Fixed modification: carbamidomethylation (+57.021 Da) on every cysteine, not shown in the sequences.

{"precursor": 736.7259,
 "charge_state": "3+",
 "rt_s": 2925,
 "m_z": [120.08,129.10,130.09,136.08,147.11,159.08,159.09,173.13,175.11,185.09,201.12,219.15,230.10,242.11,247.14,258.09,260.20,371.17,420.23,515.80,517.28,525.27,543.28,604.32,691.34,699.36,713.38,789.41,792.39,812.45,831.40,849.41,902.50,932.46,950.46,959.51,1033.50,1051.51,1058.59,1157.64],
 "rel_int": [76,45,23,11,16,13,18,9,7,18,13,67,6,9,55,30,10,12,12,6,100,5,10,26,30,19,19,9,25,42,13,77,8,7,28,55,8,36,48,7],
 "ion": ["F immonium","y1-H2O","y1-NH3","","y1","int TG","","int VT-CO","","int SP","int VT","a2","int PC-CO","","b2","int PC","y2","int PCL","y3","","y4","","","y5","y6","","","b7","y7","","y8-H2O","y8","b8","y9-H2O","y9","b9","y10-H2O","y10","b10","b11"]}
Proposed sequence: VFLGDKEIGVVTTGTSSPCLK
How sure: confident, 99%
Modified residues: only the fixed ones
Elemental formula: C97H162N24O32S
Calculated monoisotopic mass: 2207.1508 Da
Precursor error: +2.3 ppm
Intensity explained: 86%
Bond coverage: 15 of 20
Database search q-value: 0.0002
Source protein: aminomethyltransferase (gcvT, S5ZVJ4)

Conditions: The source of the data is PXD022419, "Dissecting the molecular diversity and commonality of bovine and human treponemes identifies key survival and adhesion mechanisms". Recorded for this sample: organism: Treponema pedis; material: cell pellet. The digest was prepared with trypsin. Acquisition instrument: Q Exactive.